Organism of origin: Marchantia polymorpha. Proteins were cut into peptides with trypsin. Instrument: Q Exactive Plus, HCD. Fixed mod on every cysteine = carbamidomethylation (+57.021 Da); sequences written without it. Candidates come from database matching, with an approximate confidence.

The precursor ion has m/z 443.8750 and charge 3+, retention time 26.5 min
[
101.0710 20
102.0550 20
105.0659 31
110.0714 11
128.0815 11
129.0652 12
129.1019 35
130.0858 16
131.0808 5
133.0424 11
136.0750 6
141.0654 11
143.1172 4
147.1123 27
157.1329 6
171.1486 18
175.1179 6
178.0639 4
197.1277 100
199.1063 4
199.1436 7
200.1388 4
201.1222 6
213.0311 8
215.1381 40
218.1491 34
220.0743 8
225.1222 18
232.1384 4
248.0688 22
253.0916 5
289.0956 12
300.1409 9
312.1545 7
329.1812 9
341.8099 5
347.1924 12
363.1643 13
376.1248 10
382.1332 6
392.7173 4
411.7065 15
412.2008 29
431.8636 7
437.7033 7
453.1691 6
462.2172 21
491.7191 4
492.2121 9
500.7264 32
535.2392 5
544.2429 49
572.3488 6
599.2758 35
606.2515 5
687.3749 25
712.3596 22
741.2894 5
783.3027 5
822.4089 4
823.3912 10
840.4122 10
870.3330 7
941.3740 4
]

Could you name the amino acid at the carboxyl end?
Lysine, K.

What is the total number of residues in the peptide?
Number of residues: 11.

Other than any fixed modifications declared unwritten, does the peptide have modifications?
None.

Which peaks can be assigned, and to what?
147.1123 y(1)+, 218.1491 y(2)+, 347.1924 y(3)+, 462.2172 y(4)+, 599.2758 y(5)+, 300.1409 y(5)++, 712.3596 y(6)+, 840.4122 y(7)+, 500.7264 y(8)++, 544.2429 y(9)++, 363.1643 y(9)+++, 492.2121 b(8)++, 129.1019 y(1)-H2O+, 130.0858 y(1)-NH3+, 200.1388 y(2)-H2O+, 201.1222 y(2)-NH3+, 329.1812 y(3)-H2O+, 822.4089 y(7)-H2O+, 823.3912 y(7)-NH3+, 411.7065 y(7)-H2O++, 412.2008 y(7)-NH3++, 491.7191 y(8)-H2O++, 535.2392 y(9)-H2O++, 225.1222 b(2)-H2O+, 312.1545 b(3)-H2O+, 102.0550 a(1)+, 215.1381 a(2)+, 220.0743 internal-SC-CO, 248.0688 internal-SC, 253.0916 internal-HD, 289.0956 internal-CQ, 376.1248 internal-SCQ, 382.1332 internal-HDE, 453.1691 internal-HDEA, 101.0710 imm(Q), 110.0714 imm(H), 133.0424 imm(C(cam))

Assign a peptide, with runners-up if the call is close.
#1 ELSCQIHDEAK 99%